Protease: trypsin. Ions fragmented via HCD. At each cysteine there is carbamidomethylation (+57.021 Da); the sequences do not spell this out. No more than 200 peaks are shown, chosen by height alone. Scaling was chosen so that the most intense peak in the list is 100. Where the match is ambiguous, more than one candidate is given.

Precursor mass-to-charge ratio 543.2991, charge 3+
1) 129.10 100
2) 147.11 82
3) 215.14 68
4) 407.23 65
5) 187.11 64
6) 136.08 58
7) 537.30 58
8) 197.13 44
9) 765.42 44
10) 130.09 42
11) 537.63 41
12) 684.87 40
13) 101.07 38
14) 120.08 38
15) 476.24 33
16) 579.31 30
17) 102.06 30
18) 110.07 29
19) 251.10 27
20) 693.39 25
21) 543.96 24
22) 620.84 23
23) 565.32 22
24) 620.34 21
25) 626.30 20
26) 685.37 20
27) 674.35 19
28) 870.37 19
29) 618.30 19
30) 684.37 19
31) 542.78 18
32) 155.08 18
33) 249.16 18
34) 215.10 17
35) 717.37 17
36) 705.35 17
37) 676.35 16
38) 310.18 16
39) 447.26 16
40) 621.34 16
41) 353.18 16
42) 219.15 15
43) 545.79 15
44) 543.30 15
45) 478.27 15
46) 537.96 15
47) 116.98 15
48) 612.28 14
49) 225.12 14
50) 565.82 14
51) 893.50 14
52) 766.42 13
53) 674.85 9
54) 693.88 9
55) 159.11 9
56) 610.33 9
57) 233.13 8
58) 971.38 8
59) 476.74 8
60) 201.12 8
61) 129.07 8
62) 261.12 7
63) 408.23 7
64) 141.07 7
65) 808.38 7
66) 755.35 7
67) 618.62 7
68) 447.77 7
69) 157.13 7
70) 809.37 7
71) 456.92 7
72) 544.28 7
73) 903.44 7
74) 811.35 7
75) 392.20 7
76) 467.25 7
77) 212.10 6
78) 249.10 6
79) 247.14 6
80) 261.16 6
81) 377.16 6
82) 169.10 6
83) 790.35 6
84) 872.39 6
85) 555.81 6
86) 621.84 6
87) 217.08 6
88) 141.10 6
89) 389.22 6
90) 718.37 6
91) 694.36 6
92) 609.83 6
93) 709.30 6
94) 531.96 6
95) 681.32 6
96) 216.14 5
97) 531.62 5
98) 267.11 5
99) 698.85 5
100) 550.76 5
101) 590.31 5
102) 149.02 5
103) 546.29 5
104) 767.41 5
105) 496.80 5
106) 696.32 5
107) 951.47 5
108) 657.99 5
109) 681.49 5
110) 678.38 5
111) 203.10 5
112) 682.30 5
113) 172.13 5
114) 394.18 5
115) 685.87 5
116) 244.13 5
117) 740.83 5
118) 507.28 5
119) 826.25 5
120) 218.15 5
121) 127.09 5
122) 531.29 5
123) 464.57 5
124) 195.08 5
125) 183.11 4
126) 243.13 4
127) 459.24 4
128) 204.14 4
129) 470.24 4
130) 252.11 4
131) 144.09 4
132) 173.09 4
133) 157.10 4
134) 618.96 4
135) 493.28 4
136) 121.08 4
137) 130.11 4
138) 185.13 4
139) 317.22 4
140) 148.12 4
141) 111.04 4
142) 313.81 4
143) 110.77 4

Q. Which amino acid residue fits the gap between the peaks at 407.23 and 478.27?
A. The distance between the peaks is 71.04, which fits the residue mass of alanine (A), 71.04.

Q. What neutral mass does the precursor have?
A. 1626.875 Da; that is (m/z − 1.00728) times 3.

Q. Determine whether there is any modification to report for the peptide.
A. No modification to report.

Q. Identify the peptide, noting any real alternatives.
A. ELQQHVKSVTAPYK
Conf.: 99%

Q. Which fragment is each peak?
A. 147.11: y1, 310.18: y2, 407.23: y3, 478.27: y4, 579.31: y5, 678.38: y6, 765.42: y7, 893.50: y8, 447.26: y8^2, 496.80: y9^2, 565.32: y10^2, 693.39: y12^2, 243.13: b2, 129.10: y1-18, 130.09: y1-17, 389.22: y3-18, 620.34: y11-18^2, 620.84: y11-17^2, 684.37: y12-18^2, 684.87: y12-17^2, 225.12: b2-18, 353.18: b3-18, 618.30: b5-18, 717.37: b6-18, 102.06: a1, 215.14: a2, 537.30: parent-18^3, 543.30: parent^3, 141.10: int. AP-28, 155.08: int. TA-18, 159.11: int. SV-28, 169.10: int. AP, 173.09: int. TA, 183.11: int. VT-18, 187.11: int. SV, 201.12: int. VT, 233.13: int. PY-28, 261.12: int. PY, 394.18: int. QQH, 101.07: Q immonium, 110.07: H immonium, 136.08: Y immonium, 130.11: y1-18 isotope, 148.12: y1 isotope, 216.14: a2 isotope, 408.23: y3 isotope, 447.77: y8^2 isotope, 537.63: parent-18^3 isotope, 537.96: parent-18^3 2nd isotope, 565.82: y10^2 isotope, 621.34: y11-17^2 isotope, 685.37: y12-17^2 isotope, 685.87: y12-17^2 2nd isotope, 718.37: b6-18 isotope, 766.42: y7 isotope